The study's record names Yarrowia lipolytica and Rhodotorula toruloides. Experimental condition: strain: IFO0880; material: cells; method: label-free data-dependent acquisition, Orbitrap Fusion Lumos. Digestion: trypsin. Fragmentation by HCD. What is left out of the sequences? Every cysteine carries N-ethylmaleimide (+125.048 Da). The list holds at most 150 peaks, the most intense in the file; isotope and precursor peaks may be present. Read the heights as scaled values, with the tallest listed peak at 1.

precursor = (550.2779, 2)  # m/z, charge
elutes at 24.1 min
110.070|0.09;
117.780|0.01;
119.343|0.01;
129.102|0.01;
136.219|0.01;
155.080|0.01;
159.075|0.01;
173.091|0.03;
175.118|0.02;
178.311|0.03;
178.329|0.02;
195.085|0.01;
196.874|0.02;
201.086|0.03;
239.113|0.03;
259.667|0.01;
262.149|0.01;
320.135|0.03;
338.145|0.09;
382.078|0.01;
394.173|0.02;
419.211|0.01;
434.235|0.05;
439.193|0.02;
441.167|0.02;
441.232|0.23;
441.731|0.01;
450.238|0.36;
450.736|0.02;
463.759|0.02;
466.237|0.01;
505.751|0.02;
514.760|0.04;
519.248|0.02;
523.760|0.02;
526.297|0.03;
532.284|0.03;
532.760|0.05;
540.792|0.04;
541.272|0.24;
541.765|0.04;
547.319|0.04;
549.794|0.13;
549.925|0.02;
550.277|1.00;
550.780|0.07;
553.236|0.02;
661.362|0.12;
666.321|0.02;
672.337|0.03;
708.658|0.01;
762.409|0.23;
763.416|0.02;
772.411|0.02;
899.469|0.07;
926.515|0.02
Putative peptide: AEHTNLATSR
P(correct): 99%
PTMs: none | Molecular formula: C44H74N16O17 | Calculated monoisotopic mass: 1098.5418 Da | Error: -0.5 ppm | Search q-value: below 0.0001 | From protein: Proteophosphoglycan 5 (FGENESH: predicted gene_3.106, A0A0K3C7X3) | Location: 1013-1022 | Cleavage: one end was not made by the enzyme | Stretches of unproven order: A7-T8
Peaks accounted for: 175.118 y_1, 262.149 y_2, 434.235 y_4, 547.319 y_5, 661.362 y_6, 762.409 y_7, 899.469 y_8, 450.238 y_8++, 514.760 y_9++, 201.086 b_2, 338.145 b_3, 439.193 b_4, 553.236 b_5, 666.321 b_6, 441.232 y_8-H2O++, 505.751 y_9-H2O++, 320.135 b_3-H2O, 173.091 a_2, 541.272 p-H2O++, 541.765 p-NH3++, 550.277 p++, 239.113 int. HT, 466.237 int. HTNL, 110.070 Imm-H, 441.731 y_8-H2O++ M+1, 450.736 y_8++ M+1, 550.780 p++ M+1, 763.416 y_7 M+1